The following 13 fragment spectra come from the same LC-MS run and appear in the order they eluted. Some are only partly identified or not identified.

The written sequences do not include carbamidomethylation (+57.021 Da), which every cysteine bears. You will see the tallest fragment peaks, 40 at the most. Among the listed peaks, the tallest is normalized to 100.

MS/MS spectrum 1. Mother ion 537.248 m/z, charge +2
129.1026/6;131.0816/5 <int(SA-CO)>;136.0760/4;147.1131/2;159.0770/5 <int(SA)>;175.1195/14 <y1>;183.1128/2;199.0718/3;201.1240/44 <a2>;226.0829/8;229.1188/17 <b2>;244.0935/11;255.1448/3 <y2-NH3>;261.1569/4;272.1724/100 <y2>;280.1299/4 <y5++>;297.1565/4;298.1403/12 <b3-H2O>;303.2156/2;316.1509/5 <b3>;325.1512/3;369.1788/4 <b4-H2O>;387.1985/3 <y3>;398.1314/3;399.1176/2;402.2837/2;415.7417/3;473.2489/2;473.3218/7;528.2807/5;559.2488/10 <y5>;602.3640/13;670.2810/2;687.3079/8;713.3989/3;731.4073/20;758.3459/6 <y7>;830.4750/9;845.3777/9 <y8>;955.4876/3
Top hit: DLSAQGN[Deamidated]DPR, 98%
Residues whose order the peaks leave open: D1-L2, A4-Q5, G6-N7

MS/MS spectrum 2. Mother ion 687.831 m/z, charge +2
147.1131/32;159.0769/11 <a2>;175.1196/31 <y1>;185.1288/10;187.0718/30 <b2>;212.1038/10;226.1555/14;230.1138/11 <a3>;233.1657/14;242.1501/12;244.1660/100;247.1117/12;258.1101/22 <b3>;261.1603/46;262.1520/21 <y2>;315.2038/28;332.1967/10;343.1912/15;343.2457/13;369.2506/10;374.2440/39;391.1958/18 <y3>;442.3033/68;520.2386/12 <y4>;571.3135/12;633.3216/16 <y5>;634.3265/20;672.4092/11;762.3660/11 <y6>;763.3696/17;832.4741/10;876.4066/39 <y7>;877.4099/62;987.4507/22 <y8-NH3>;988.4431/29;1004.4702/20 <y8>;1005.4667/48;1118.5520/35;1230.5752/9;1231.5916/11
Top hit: AN[Deamidated]ALQNELEESR, 99%
Residues whose order the peaks leave open: A1-N2

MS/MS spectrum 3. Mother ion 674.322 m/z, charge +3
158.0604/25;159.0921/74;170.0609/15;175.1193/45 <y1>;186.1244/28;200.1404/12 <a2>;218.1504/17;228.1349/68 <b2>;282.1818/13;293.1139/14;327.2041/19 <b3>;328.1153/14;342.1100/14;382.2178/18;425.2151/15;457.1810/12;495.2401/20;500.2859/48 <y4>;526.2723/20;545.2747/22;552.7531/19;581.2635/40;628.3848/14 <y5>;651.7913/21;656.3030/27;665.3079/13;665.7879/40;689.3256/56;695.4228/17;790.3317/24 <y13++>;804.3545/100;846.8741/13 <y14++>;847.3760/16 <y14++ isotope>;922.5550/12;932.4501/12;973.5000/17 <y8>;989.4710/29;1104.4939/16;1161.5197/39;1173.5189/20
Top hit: INVLSDDECSEEKPLDR with an M+2 precursor, 90%
Residues whose order the peaks leave open: I1-N2, S5-C9, S10-E12, P14-D16

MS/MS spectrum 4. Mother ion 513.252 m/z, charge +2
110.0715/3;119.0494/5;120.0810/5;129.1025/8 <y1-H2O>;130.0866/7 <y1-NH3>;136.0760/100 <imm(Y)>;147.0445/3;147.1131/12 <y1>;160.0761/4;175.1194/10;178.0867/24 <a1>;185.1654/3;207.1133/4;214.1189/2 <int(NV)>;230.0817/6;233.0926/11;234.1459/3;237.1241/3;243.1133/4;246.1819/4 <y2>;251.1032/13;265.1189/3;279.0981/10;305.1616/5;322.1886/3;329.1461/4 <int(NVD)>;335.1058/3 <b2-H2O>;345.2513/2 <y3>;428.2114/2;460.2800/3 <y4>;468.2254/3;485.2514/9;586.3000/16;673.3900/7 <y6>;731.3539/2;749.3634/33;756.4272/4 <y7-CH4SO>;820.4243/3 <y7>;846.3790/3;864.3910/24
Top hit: [Acetyl]-YM[Oxidation]NVDVVK, 75%

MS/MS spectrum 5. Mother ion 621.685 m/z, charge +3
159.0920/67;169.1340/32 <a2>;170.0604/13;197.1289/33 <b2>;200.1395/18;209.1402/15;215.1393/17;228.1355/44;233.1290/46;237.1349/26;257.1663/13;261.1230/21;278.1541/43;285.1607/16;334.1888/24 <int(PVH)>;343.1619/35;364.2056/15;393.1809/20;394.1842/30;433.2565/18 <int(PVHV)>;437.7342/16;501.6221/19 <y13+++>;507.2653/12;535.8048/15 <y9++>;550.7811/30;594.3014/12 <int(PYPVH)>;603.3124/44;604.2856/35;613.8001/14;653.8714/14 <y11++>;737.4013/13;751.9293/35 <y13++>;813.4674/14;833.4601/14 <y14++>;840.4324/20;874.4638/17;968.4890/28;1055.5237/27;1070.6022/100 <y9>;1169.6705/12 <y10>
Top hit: VPYPVHVPVDRPYPVK with an M+1 precursor, 90%
Protein match: Putative cuticle protein (BmorCPG13, C0H6E0); Residues whose order the peaks leave open: V1-P2, P4-V5, P8-K16

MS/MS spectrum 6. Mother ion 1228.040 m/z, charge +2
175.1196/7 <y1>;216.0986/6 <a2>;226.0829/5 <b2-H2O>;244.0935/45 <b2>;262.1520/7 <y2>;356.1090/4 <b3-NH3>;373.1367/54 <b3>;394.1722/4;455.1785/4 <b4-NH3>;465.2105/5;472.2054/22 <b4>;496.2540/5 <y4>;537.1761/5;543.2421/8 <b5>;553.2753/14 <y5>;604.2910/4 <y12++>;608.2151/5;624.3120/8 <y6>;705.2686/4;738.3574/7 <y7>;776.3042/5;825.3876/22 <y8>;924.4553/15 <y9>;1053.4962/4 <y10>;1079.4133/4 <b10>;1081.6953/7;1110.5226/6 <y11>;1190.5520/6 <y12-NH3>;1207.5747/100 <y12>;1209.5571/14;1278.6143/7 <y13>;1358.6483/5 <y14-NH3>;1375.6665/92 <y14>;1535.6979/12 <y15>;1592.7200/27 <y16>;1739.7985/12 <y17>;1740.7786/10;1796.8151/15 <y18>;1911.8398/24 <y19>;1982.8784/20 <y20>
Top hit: NEEVAN[Deamidated]GFGCPAPGEVSNAGSFSR with an M+1 precursor, 90%
Protein match: Gasp (733010, Q1HPN5); Residues whose order the peaks leave open: N1-E2, S21-F22

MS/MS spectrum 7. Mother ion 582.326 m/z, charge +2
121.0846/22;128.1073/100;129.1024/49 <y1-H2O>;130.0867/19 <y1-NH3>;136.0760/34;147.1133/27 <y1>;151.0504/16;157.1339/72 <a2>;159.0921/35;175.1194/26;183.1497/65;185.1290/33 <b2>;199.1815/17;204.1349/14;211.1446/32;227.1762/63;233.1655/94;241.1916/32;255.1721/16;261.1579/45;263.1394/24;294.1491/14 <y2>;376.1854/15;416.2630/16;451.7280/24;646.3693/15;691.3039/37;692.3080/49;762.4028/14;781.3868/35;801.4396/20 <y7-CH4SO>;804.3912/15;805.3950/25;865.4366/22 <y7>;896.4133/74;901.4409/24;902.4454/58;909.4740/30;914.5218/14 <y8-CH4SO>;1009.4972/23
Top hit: AIISEILEM[Oxidation]K with an M+1 precursor, 75%

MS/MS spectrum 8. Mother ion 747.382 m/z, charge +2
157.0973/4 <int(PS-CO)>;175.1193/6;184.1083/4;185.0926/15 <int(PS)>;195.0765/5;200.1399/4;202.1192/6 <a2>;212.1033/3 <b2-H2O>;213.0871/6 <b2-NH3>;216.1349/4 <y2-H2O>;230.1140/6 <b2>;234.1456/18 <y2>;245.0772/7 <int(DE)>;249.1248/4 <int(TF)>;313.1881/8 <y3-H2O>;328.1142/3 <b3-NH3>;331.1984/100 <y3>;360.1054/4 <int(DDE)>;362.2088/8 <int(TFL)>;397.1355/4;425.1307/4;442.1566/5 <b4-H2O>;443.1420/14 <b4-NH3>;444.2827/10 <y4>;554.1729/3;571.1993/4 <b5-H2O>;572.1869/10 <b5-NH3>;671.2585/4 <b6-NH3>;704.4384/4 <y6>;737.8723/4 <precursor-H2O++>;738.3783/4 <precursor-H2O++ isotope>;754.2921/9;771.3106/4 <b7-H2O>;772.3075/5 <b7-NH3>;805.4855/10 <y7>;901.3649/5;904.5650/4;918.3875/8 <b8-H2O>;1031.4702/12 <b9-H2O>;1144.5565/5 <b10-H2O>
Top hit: QTDDEVTFLIPSK with an M+1 precursor, 99%
Residues whose order the peaks leave open: Q1-T2, D3-V6, F8-L9, S12-K13

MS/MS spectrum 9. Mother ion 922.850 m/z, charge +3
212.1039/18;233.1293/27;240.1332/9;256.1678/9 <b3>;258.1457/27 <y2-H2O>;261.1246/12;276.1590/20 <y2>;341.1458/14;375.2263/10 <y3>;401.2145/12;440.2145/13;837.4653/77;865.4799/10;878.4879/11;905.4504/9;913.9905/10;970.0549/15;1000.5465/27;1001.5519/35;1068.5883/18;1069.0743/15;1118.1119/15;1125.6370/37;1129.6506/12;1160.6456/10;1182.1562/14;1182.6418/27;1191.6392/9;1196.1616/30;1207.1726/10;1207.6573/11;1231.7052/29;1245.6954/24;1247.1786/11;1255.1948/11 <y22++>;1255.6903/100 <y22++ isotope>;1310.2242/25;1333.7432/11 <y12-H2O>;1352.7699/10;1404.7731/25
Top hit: VGVPYPVDRPYAVPVPRPYPVAVEK with an M+2 precursor, 35%

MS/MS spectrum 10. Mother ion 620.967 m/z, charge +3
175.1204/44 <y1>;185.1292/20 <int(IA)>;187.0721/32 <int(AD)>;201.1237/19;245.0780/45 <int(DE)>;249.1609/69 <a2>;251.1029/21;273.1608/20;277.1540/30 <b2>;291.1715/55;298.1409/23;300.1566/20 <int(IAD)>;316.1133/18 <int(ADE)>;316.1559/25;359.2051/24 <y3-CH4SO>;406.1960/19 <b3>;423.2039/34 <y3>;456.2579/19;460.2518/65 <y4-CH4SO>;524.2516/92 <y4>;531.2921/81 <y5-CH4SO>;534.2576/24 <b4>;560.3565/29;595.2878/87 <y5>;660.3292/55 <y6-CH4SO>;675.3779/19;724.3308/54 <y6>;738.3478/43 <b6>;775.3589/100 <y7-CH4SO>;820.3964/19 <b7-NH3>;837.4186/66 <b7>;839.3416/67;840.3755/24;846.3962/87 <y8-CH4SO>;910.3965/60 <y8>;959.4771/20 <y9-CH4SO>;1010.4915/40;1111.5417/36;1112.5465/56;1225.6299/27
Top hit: YLEQFGVIADEATTM[Oxidation]R with an M+1 precursor, 99%
Residues whose order the peaks leave open: Y1-L2, F5-G6, A9-D10, T14-M15

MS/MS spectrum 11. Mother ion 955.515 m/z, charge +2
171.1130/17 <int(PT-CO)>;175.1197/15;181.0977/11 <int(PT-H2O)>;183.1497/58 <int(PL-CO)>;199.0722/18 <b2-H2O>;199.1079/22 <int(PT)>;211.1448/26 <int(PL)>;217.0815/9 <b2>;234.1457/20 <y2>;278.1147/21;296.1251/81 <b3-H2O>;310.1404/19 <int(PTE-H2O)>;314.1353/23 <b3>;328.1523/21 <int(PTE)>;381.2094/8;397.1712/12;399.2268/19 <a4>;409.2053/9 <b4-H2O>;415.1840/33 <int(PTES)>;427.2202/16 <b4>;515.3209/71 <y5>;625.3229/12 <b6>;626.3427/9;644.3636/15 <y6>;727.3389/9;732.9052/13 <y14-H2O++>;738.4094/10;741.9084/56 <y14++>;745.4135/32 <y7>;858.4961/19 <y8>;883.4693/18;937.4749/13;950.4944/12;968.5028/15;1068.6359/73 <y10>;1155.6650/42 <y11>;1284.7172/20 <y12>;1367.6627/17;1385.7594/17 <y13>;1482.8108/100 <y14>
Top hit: ESPLPTESPLLTEPALSK with an M+1 precursor, 99%
Protein match: PPM-type phosphatase domain-containing protein (A0A8R2LXC6); Residues whose order the peaks leave open: E1-S2, P9-L10, P14-L16, S17-K18

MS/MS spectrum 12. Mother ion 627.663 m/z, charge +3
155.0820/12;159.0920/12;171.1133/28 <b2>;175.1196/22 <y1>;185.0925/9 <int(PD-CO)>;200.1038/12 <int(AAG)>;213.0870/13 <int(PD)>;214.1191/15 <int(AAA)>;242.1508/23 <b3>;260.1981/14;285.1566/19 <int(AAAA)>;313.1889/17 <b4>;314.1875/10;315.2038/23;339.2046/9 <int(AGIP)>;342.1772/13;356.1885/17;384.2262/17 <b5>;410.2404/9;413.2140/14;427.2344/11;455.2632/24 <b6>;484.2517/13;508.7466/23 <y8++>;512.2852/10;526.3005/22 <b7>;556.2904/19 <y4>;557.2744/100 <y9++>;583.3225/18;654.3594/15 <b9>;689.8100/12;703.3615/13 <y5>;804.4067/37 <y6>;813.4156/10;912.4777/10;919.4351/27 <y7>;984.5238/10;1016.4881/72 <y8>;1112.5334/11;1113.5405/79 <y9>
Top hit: AVAAAAAAGIPPDTFYAFR with an M+1 precursor, 99%
Protein match: alanine transaminase (A0A8R2LY49); Residues whose order the peaks leave open: A1-V2, A8-G9, Y16-F18

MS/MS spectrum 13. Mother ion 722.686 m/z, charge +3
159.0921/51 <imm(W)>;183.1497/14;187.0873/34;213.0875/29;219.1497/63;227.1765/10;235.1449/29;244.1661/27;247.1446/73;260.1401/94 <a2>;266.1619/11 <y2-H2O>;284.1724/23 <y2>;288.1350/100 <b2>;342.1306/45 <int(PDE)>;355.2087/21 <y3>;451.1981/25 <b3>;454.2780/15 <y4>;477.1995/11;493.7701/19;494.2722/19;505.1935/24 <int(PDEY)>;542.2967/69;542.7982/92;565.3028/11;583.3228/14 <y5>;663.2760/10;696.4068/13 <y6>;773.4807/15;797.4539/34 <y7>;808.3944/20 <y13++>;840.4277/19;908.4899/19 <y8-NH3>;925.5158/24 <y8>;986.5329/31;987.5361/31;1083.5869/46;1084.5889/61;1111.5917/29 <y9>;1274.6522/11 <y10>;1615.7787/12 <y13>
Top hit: TWYVPDEYWQTLEVAHK with an M+1 precursor, 99%
Protein match: Mannosyltransferase (A0A8R1WHX9); Residues whose order the peaks leave open: T1-W2, P5-E7, H16-K17

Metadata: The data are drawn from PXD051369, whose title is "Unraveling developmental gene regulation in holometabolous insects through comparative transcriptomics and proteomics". Derived from Bombyx mori. Conditions of this sample: material: whole animal; time: pupa, day 3 post-pupation; stage: pupa. Digested with trypsin. Fragmentation was carried out by HCD, with Orbitrap Exploris 480 as the instrument.